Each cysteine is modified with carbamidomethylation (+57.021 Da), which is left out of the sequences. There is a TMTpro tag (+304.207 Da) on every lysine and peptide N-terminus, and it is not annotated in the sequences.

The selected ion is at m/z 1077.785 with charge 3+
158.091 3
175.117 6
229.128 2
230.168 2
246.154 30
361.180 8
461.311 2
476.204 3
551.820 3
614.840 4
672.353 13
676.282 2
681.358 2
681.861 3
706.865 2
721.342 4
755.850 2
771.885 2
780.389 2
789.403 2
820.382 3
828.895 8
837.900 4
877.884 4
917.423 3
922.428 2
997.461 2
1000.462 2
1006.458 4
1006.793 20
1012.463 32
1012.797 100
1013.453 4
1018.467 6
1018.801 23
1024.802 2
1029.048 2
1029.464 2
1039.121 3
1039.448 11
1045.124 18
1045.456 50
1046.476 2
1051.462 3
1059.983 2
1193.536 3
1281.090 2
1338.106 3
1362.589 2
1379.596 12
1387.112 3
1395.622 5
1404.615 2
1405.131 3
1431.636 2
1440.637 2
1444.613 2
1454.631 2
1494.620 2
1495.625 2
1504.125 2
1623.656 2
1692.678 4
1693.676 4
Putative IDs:
1. RGAASQARGS[+79.9663]DS[+79.9663]EDGEFEIQAEDDAR, probable, 85%
2. RGAAS[+79.9663]QARGSDS[+79.9663]EDGEFEIQAEDDAR, outside chance, 15%
Same sequence; the site is what is uncertain.
Monoisotopic mass: 3230.3475 Da; Matched intensity: 41%; Bonds covered: 14 of 25; Protein: ATP-dependent RNA helicase DDX54 (DDX54, Q8TDD1); Location: 30-55; Protein's organism: Homo sapiens; Order not shown by the fragments: G2-R8, G9-D11, G15-E16, I19-Q20, A21-E22
Annotation (best match):
- 158.091: y1-NH3
- 175.117: y1
- 229.128: y2-NH3
- 246.154: y2
- 361.180: y3
- 461.311: b1
- 476.204: y4
- 551.820: b8^2
- 614.840: b10-H3PO4^2
- 672.353: b11-H3PO4^2
- 676.282: y6
- 721.342: b11^2
- 755.850: b12-H3PO4^2
- 820.382: b13-H3PO4^2
- 877.884: b14-H3PO4^2
- 917.423: y8
- 1045.124: prec-H3PO4^3
- 1045.456: prec-H3PO4^3 13C
- 1046.476: y9
- 1193.536: y10
- 1379.596: y12
- 1444.613: b24-H3PO4^2
- 1494.620: y13
- 1495.625: y13 13C
- 1623.656: y14
- 1692.678: y15-H3PO4
- 1693.676: y15-H3PO4 13C

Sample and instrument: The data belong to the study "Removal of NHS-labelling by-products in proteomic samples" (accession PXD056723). Species in the dataset: Homo sapiens and Bos taurus. Sample conditions: strain: Expi293; material: cell line tryptic peptides; treatment: pooled quench conditions; extract: phosphopeptide enriched (Zr IMAC); pooled channels: Tris, hydroxylamine, methylamine quench. Protease used: trypsin. The peptide ions were fragmented by HCD; the mass spectrometer was Orbitrap Ascend.